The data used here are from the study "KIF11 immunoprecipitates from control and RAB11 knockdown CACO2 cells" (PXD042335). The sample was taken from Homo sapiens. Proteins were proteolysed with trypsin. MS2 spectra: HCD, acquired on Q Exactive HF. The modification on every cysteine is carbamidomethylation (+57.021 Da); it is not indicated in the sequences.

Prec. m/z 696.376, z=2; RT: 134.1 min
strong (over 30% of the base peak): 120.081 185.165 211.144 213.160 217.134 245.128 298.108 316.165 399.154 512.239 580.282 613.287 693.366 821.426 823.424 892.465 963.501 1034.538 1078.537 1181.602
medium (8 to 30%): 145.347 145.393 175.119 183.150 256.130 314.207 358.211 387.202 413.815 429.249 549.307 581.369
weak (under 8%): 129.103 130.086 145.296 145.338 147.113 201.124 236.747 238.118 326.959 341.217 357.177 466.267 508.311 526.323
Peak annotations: y1 = 175.119 | y5 = 580.282 | y6 = 693.366 | y7 = 821.426 | y8 = 892.465 | y9 = 963.501 | y10 = 1034.538 | y11 = 1181.602 | b2 = 211.144 | b3 = 358.211 | b4 = 429.249 | a2 = 183.150 | int. PFA = 316.165 | int. PFAA = 387.202 | immonium F = 120.081
Hits:
1) LPFAAAQIGNSFR, 99%
PTMs: none; Calculated monoisotopic mass: 1390.7357 Da; Share of listed intensity explained: 44%; Bond coverage: 8 of 12; Measured neutral mass: 1390.737 Da